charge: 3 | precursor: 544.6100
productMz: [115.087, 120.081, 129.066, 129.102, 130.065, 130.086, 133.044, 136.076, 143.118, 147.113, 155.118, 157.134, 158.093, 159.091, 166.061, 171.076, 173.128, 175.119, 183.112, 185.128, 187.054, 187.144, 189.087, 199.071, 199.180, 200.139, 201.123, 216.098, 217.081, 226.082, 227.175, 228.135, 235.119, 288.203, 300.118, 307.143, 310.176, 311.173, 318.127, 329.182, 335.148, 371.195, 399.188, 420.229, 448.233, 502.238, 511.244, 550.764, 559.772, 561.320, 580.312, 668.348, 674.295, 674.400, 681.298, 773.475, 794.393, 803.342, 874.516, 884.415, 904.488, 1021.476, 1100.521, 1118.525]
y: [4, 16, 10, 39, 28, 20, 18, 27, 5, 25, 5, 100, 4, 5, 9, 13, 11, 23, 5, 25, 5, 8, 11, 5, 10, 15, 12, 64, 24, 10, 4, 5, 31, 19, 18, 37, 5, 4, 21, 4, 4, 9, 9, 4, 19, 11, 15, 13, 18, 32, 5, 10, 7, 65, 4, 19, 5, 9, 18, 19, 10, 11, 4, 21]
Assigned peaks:
y1 147.113
y2 307.143
y3 420.229
y5 668.348
y7 884.415
y8 1021.476
y8++ 511.244
y9 1118.525
y9++ 559.772
b2 185.128
y1-H2O 129.102
y1-NH3 130.086
y8-H2O++ 502.238
y9-H2O 1100.521
y9-H2O++ 550.764
a2 157.134
F immonium 120.081
C(cam) immonium 133.044
Best candidate: ALTN[Deamidated]LPHTDFTLC[Carbamidomethyl]K
Confidence: probable
Alternatives: ALTNLPHTDFTLC[Carbamidomethyl]K isolated at M+1 (outside chance)
A deamidated peptide is hard to tell from a heavier isotope of the unmodified one.
Formula: C72H114N18O23S | Mass error: +3.5 ppm | Matched intensity: 39% | Protein match: Eukaryotic translation initiation factor 3 subunit K (EIF3K, Q9UBQ5) | Residues: 73-86 | Protein's organism: Homo sapiens | Measured neutral mass: 1630.808 Da

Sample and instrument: Origin (species): Homo sapiens. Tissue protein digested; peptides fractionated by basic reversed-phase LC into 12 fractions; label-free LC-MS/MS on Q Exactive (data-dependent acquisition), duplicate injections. The sample: material: lung tissue; clinical group: adjacent non-tumor lung; method: label-free LC-MS/MS, Q Exactive, basic reversed-phase fractionation; fraction: bRPLC fraction 03. Cleavage enzyme: trypsin. Precursor fragmentation: HCD.